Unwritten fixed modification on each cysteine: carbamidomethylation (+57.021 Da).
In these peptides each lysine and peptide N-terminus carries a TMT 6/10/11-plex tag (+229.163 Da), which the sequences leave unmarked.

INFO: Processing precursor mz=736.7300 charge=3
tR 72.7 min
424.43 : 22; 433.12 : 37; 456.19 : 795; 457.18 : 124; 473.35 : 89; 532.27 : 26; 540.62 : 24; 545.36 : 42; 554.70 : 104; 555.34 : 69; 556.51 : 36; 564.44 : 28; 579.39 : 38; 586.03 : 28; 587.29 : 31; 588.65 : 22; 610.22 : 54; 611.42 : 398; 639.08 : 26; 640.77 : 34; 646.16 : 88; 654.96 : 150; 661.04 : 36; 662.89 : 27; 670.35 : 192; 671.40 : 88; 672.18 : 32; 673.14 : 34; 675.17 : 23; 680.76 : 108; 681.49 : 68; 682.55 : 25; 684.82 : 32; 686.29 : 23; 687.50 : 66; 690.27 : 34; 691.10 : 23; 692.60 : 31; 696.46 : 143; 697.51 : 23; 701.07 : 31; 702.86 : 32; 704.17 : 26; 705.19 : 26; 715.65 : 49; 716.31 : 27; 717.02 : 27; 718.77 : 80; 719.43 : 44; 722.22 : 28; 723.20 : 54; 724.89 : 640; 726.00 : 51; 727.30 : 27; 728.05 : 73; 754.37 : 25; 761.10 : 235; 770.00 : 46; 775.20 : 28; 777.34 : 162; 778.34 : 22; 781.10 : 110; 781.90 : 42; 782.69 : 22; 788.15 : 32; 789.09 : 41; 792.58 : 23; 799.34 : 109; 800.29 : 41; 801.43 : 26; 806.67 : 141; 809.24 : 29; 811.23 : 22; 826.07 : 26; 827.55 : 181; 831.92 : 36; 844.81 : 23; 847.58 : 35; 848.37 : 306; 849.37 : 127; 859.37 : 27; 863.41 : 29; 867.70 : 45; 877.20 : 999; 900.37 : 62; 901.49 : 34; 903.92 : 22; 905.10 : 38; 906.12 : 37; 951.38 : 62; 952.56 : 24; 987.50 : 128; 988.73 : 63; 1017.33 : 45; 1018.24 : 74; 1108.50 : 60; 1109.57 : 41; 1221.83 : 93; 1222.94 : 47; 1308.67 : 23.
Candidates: {"TLTTMAPYLSTEDVPLAR": "confident"}
Elemental formula: C95[13C]4H163N22[15N]O31S
Error: -1.3 ppm
Backbone bonds with an ion: 11 of 17
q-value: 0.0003
Protein: Importin-4 (IPO4, Q8TEX9)
Residues: 183-200
Fragment matches:
b14^2+ 877.20
y4 456.19
b9^2+ 611.42
b6 848.37
b12-H2O^2+ 761.10
y6 670.35
b13^2+ 827.55
b5 777.34
b10^2+ 654.96
b11-H2O^2+ 696.46
y9 987.50
b6 M+1 849.37
y4 M+1 457.18
y7 799.34
y12^2+ 680.76
b8^2+ 554.70
b7^2+ 473.35
y6 M+1 671.40
y5 555.34
y8 900.37
b8 1108.50
b3 545.36
y7 M+1 800.29
b8 M+1 1109.57
y8 M+1 901.49
y13^2+ 716.31
b10 1308.67
b5 M+1 778.34

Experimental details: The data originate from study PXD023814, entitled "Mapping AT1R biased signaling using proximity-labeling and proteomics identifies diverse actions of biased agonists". The sample analysed here came from Homo sapiens. The study maps proteins near the angiotensin II type 1 receptor (AT1R) after stimulation with six ligands of different bias (full agonist, partial agonist, G protein-biased and beta-arrestin-biased agonists) at 90 s, 10 min and 60 min, using APEX peroxidase proximity labeling in receptor-overexpressing cells. Biotinylated proteins were enriched and quantified by multiplexed TMT proteomics, with four independent experiments per time point. Conditions of this sample: material: cells (streptavidin-enriched proximity-labeled proteins); genotype: doxycycline-inducible AT1R-APEX overexpression; extract: biotin-streptavidin enrichment; method: TMT multiplexed labeling, Orbitrap. The protein sample was treated with trypsin for digestion. The experiment used CID for fragmentation. Low-resolution MS/MS; allow 0.5 m/z on fragment masses.